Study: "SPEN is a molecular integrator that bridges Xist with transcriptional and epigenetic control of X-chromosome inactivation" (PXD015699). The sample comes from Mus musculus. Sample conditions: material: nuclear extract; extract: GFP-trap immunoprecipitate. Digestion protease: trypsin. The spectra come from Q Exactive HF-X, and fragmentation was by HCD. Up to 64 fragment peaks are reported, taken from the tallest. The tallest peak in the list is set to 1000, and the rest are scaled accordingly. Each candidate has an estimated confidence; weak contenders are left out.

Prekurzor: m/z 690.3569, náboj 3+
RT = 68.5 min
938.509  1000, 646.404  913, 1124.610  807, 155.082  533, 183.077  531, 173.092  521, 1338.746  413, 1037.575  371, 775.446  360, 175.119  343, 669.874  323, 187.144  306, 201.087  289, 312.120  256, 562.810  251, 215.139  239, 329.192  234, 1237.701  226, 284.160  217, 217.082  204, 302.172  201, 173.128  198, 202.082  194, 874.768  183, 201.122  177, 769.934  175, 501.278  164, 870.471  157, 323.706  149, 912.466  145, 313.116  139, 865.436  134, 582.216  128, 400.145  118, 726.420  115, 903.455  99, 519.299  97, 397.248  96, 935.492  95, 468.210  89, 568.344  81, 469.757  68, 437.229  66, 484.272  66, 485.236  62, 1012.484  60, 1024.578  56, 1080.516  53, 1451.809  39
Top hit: EAESNSITLSVYEPFKVR
Chance of being right: 0.99
Formula: C92H145N23O31; Error: +0.6 ppm; Bond coverage: 12 of 17; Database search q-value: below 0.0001; Neutral mass: 2068.049 Da; Residues whose order the peaks leave open: E1-A2, S4-N5, P14-V17
Peak assignments: {"173.092": "a2", "173.128": "internal SI-CO", "175.119": "y1", "183.077": "b2-H2O", "187.144": "internal IT-CO", "201.087": "b2", "201.122": "internal SI", "202.082": "internal SN", "215.139": "internal IT", "217.082": "internal ES", "284.160": "internal SIT-H2O", "302.172": "internal SIT", "312.120": "b3-H2O", "323.706": "y5^2", "469.757": "y7^2", "519.299": "y8^2", "562.810": "y9^2", "646.404": "y5", "669.874": "y11^2", "726.420": "y12^2", "769.934": "y13^2", "775.446": "y6", "870.471": "y15^2", "938.509": "y7", "1037.575": "y8", "1124.610": "y9", "1237.701": "y10", "1338.746": "y11"}